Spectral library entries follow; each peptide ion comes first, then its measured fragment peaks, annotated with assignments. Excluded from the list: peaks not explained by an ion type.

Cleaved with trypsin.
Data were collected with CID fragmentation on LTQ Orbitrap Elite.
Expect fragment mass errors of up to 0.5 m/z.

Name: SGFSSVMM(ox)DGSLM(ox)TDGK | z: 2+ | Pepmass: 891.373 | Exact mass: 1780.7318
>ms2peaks
420.27 : 15 y4
547.32 : 12 b6-H2O
567.33 : 14 y5
678.40 : 8 b7-H2O
680.40 : 12 y6
736.80 : 7 y14-H2O²⁺
745.77 : 10 y14²⁺
767.42 : 16 y7
806.41 : 12 y8-H2O
819.32 : 11 y15²⁺
824.35 : 32 y8
825.51 : 9 y8 13C
843.50 : 11 b8
939.45 : 31 y9
958.39 : 11 b9
1068.49 : 9 y10-H2O
1084.36 : 7 b11-H2O
1086.47 : 44 y10
1199.57 : 14 y11-H2O
1215.65 : 10 b12
1217.51 : 100 y11
1218.41 : 11 y11 13C
1316.67 : 17 y12
1344.61 : 9 b13-H2O
1362.65 : 7 b13
1403.57 : 14 y13
1578.62 : 13 b15
Posterior probability: 99%

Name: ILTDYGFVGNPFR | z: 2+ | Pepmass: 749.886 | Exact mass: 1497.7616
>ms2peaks
419.24 : 46 y3
420.30 : 9 y3 13C
443.31 : 9 b4
533.28 : 25 y4
534.31 : 9 y4 13C
588.36 : 14 b5-H2O
590.38 : 100 y5
591.32 : 27 y5 13C
606.25 : 43 b5
636.80 : 23 y11²⁺
663.39 : 8 b6
689.41 : 51 y6
690.51 : 13 y6 13C
693.52 : 17 y12²⁺
741.07 : 98 parent-H2O²⁺
810.35 : 23 b7
836.51 : 26 y7
837.52 : 12 y7 13C
891.48 : 19 b8-H2O
892.59 : 12 b8-H2O 13C
893.51 : 96 y8
894.55 : 42 y8 13C
909.50 : 40 b8
910.63 : 8 b8 13C
966.63 : 12 b9
1056.52 : 29 y9
1057.56 : 13 y9 13C
1062.60 : 9 b10-H2O
1080.70 : 17 b10
1081.61 : 10 b10 13C
1171.50 : 16 y10
1172.61 : 10 y10 13C
1272.59 : 41 y11
1273.69 : 23 y11 13C
Posterior probability: 99%

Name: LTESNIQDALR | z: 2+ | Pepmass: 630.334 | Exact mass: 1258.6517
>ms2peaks
197.08 : 4 b2-H2O
288.16 : 6 y2
326.22 : 10 b3-H2O
359.33 : 14 y3
360.26 : 3 y3 13C
431.15 : 6 b4
474.25 : 37 y4
514.38 : 9 y9-H2O²⁺
523.32 : 16 y9²⁺
527.22 : 9 b5-H2O
528.29 : 14 b5-NH3
545.27 : 10 b5
565.00 : 11 y10-H2O²⁺
574.03 : 21 y10²⁺
584.40 : 5 y5-H2O
602.36 : 100 y5
603.49 : 15 y5 13C
621.22 : 66 parent-H2O²⁺
640.43 : 10 b6-H2O
641.39 : 10 b6-NH3
658.39 : 12 b6
715.50 : 28 y6
716.63 : 8 y6 13C
769.53 : 4 b7-NH3
786.44 : 4 b7
829.50 : 26 y7
830.67 : 5 y7 13C
899.54 : 7 y8-NH3
901.46 : 7 b8
916.54 : 47 y8
917.61 : 9 y8 13C
1027.61 : 3 y9-H2O
1028.53 : 4 y9-NH3
1045.52 : 50 y9
1046.50 : 8 y9 13C
1085.55 : 4 b10
1146.65 : 3 y10
Posterior probability: 99%

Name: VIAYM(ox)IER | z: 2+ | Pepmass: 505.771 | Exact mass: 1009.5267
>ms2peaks
185.06 : 15 a2
213.06 : 16 b2
284.12 : 5 b3
304.12 : 4 y2
417.26 : 4 y3
447.22 : 2 b4
456.30 : 3 y7²⁺
496.42 : 56 parent-H2O²⁺
564.23 : 10 y4
707.26 : 3 b6
727.35 : 21 y5
798.41 : 100 y6
799.49 : 2 y6 13C
836.52 : 3 b7
Posterior probability: 99%

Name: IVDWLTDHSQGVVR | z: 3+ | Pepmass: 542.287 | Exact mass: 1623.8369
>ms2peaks
185.08 : 3 a2
213.08 : 4 b2
499.89 : 7 y9²⁺
514.23 : 2 b4
556.56 : 7 y10²⁺
649.57 : 13 y11²⁺
707.04 : 100 y12²⁺
756.61 : 9 y13²⁺
Posterior probability: 99%